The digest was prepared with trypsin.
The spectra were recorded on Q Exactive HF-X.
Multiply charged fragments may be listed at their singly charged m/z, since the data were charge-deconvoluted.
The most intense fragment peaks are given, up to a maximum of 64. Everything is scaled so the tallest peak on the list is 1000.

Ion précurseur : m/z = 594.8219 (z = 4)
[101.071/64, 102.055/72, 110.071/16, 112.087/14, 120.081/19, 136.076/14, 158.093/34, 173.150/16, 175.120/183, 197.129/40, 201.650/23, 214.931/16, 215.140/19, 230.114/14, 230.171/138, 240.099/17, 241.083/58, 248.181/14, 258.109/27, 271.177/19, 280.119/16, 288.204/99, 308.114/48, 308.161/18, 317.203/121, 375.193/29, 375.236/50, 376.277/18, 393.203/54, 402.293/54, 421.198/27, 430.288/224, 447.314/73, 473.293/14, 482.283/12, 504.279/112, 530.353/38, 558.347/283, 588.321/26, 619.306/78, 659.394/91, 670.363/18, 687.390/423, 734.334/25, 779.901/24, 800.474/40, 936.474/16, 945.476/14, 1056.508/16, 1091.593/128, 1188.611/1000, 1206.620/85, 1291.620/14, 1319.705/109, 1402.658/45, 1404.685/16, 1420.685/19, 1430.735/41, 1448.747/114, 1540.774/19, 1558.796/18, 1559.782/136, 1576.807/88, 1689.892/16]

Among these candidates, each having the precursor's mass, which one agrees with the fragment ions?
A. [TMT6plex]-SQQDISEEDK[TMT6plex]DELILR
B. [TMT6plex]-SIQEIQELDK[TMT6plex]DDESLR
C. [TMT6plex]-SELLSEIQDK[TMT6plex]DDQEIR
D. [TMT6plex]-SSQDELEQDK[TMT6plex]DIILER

[TMT6plex]-SIQEIQELDK[TMT6plex]DDESLR, choice B. The matched b and y ions number 4 for A, 17 for B, 3 for C and 3 for D.

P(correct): 0.99
Peak annotations:
m/z 101.07: imm Q
m/z 102.06: imm E
m/z 112.09: imm R-NH3
m/z 158.09: y1-NH3
m/z 175.12: y1
m/z 230.11: int QE-CO
m/z 230.17: whole tag
m/z 240.10: int QE-H2O
m/z 258.11: int QE
m/z 271.18: y2-NH3
m/z 288.20: y2
m/z 317.20: b1
m/z 375.24: y3
m/z 402.29: a2
m/z 430.29: b2
m/z 473.29: int DK[TMT6plex]
m/z 504.28: y4
m/z 530.35: a3
m/z 558.35: b3
m/z 588.32: int DK[TMT6plex]D
m/z 619.31: y5
m/z 659.39: a4
m/z 670.36: b4-NH3
m/z 687.39: b4
m/z 734.33: y6
m/z 779.90: y11-H2O^2+
m/z 800.47: b5
m/z 1091.59: y7
m/z 1188.61: y8-H2O
m/z 1206.62: y8
m/z 1319.71: y9
m/z 1430.74: y10-H2O
m/z 1448.75: y10
m/z 1558.80: y11-H2O
m/z 1559.78: y11-NH3
m/z 1576.81: y11
m/z 1689.89: y12